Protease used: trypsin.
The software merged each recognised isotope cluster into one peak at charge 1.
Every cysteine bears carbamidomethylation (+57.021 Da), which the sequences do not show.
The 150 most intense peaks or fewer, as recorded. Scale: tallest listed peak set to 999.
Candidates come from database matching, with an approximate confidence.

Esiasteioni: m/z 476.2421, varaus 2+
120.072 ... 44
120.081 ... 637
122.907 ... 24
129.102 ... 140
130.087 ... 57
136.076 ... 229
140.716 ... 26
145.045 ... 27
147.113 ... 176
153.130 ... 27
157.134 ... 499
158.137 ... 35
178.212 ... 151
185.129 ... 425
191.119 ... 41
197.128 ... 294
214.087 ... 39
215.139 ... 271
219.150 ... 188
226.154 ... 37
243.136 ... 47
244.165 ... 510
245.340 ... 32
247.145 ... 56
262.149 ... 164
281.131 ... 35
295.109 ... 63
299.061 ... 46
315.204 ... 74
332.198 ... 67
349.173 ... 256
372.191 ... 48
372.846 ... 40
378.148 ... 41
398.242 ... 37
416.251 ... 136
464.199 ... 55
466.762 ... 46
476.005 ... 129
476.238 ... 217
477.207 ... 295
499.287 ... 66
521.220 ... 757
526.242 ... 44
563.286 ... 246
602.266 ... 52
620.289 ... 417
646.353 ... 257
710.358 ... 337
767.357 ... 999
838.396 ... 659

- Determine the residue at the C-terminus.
  It is lysine (K).

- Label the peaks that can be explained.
  147.113 -> y1, 349.173 -> y3, 464.199 -> y4, 521.220 -> y5, 620.289 -> y6, 767.357 -> y7, 838.396 -> y8, 185.129 -> b2, 332.198 -> b3, 129.102 -> y1-H2O, 130.087 -> y1-NH3, 157.134 -> a2, 219.150 -> int(FV-CO), 247.145 -> int(FV), 120.081 -> Imm-F, 158.137 -> a2 13C

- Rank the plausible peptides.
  {"IAFVGDSDK": "firm, 99%"}

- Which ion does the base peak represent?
  Ion: y7. m/z: 767.357. Corresponds to the last 7 residues (FVGDSDK), charge 1+.

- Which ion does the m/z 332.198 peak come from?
  m/z 332.198 is due to b3, that is, the first 3 residues (IAF), charge 1+.